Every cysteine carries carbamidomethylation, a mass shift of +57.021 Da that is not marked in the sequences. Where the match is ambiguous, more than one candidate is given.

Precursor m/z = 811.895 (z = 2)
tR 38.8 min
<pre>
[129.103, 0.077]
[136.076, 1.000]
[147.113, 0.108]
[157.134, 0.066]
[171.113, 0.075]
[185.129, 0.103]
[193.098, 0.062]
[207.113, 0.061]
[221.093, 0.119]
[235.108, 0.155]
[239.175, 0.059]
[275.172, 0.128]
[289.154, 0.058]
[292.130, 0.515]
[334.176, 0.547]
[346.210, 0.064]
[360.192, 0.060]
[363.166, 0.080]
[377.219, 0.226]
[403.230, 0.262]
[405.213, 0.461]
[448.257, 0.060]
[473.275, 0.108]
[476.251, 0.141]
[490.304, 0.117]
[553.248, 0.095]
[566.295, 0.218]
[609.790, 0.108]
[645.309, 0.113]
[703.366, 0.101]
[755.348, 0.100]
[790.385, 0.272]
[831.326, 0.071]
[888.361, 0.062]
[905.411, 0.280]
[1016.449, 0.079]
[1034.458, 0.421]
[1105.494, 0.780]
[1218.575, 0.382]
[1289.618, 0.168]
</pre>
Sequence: IGYALAEDSHYGAGAK 0.98
Modifications: none | Chemical formula: C72H107N19O24 | Matched intensity: 88% | Cleavages seen: 13 of 15 | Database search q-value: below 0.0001 | Source protein: TRAP dicarboxylate transporter, DctP subunit (Pden_4715, A1BB82) | Organism: Paracoccus denitrificans | Order not shown by the fragments: S9-H10, G14-A15
Interpreted peaks:
ion	m/z
y1	147.113
y3	275.172
y4	346.210
y5	403.230
y6	566.295
y8	790.385
y9	905.411
y10	1034.458
y11	1105.494
y11^2	553.248
y12	1218.575
y12^2	609.790
y13	1289.618
y13^2	645.309
y15^2	755.348
b2	171.113
b3	334.176
b4	405.213
y1-H2O	129.103
y10-H2O	1016.449
a4	377.219
internal-AL-CO	157.134
internal-AL	185.129
internal-GY-CO	193.098
internal-YA-CO	207.113
internal-GY	221.093
internal-YA	235.108
internal-GYA	292.130
imm Y	136.076

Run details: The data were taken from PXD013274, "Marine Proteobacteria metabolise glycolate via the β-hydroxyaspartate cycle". The origin of the sample is Paracoccus denitrificans PD1222. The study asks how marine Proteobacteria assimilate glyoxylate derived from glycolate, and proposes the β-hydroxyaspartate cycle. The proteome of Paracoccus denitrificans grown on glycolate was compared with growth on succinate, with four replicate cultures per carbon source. The sample: strain: PD1222; material: cells; time: mid-exponential phase; extract: SDS lysate, tryptic peptides (SP3). Enzymatic digestion was performed using trypsin. Spectra were acquired on Q Exactive.